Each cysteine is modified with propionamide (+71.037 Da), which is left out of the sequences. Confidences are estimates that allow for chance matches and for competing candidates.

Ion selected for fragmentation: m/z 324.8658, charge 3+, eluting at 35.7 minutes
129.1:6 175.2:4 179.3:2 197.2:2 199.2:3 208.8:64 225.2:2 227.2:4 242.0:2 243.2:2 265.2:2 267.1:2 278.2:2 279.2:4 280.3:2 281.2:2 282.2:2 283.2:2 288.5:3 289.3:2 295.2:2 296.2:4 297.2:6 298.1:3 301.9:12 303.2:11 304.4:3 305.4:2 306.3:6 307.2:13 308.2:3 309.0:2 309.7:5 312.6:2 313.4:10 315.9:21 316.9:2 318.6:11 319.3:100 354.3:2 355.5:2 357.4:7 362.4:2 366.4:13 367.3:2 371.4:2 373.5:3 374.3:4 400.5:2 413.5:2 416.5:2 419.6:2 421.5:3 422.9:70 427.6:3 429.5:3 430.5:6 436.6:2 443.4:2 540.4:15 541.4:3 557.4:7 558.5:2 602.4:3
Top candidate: KLEGEIKR
Estimated probability: 99%
Calculated mass: 971.5764 Da
Matched intensity: 61%
Backbone bonds with an ion: 6 of 7
Protein: Valine--tRNA ligase (valS, Q180A1)
Protein's organism: Clostridioides difficile
Observed mass: 971.576 Da
Interpreted peaks: 319.3 [precursor-H2O^3+], 422.9 [y7^2+], 208.8 [y3^2+], 540.4 [b5-NH3], 366.4 [y6^2+], 301.9 [y5^2+], 303.2 [y2], 557.4 [b5], 175.2 [y1], 541.4 [b5-NH3 iso1], 602.4 [y5], 558.5 [b5 iso1]

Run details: Organism: Clostridioides difficile 630. Experimental condition: strain: 630Δerm; material: cells; extract: cytosolic protein fraction; medium: brain heart infusion (BHI) complex medium; time: late exponential phase; internal standard: 15N-labelled cells grown on 15N-CDCM. Protein digestion was performed with trypsin. Precursors were fragmented using CID; instrument: LTQ Orbitrap Velos. Low-resolution MS/MS; allow 0.5 m/z on fragment masses.